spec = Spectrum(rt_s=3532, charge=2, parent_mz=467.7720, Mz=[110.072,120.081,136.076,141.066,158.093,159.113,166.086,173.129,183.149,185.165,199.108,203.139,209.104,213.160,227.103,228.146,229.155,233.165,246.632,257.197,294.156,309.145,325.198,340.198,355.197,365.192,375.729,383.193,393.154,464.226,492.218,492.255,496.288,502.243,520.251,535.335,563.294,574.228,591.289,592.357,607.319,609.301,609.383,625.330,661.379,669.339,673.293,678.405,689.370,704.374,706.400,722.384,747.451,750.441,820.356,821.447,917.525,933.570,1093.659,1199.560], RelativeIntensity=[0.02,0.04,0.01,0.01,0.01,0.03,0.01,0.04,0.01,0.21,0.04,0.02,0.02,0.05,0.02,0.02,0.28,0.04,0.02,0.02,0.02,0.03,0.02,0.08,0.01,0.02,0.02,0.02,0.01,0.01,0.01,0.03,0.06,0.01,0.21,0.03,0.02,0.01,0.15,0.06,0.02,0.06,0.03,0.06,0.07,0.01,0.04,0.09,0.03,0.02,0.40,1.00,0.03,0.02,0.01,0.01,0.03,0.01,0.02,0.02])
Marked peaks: y2 +AL 203.139, y3 +H 340.198, y5 +GV 496.288, y6 +E 625.330, y7 +P 722.384, y8 +V 821.447, b2 +IV 213.160, y6-H2O 607.319, y7-H2O 704.374, a2 185.165, internal PE-CO 199.108, internal HA 209.104, internal PE 227.103, internal GVH 294.156, internal GVHA 365.192, internal VPEG 383.193, internal PEGVH 520.251, internal PEGVHA 591.289, imm(H) 110.072
Potential peptides: {"IVPEGVHAL": 0.99}
Modified residues: none
Error: +1.2 ppm
Intensity explained: 55%
Backbone bonds with an ion: 6 of 8
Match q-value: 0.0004
Source protein: Zinc transporter ZIP9 (SLC39A9, Q9NUM3)
Position in protein: 54-62
Observed mass: 933.529 Da
Order taken from the database: G5-V6, A8-L9

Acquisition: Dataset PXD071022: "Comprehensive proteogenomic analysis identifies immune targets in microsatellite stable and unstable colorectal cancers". The sample is from Homo sapiens. Recorded for this sample: material: primary tumor tissue (colon); clinical group: colorectal adenocarcinoma; extract: HLA class I peptides (W6/32 immunoprecipitation). Proteolytic digestion was not part of the sample preparation. The instrument used was Orbitrap Ascend.